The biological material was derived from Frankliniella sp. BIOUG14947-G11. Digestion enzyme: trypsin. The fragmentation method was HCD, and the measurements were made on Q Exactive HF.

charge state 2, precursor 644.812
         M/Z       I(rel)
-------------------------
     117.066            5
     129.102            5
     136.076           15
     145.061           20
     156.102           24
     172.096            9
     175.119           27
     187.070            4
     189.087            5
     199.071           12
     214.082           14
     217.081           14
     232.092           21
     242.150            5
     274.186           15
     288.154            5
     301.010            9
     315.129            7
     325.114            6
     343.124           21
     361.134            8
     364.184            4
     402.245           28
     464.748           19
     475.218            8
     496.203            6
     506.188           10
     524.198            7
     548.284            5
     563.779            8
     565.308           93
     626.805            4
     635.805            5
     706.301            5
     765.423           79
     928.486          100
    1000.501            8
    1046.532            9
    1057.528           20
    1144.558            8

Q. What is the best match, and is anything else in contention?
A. SGSEYK[+72.0211]YQVR
Confidence: 90%
Other contenders: nothing close

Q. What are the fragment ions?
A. 117.066 = a2 | 136.076 = Y immonium | 145.061 = b2 | 175.119 = y1 | 189.087 = internal SE-CO | 199.071 = internal SE-H2O | 214.082 = b3-H2O | 217.081 = internal SE | 232.092 = b3 | 274.186 = y2 | 343.124 = b4-H2O | 361.134 = b4 | 364.184 = internal YK[+72.0211] | 402.245 = y3 | 464.748 = y6(2+) | 496.203 = a5 | 506.188 = b5-H2O | 524.198 = b5 | 548.284 = y4-NH3 | 563.779 = y8-H2O(2+) | 565.308 = y4 | 635.805 = parent-H2O(2+) | 706.301 = b6-H2O | 765.423 = y5 | 928.486 = y6 | 1057.528 = y7 | 1144.558 = y8

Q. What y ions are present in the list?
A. y1, y2, y3, y4, y5, y6, y7 and y8.

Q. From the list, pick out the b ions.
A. b2, b3, b4 and b5.

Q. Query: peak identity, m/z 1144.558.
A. m/z 1144.558 is assigned as y8, that is, the last 8 residues (SEYKYQVR), charge 1+.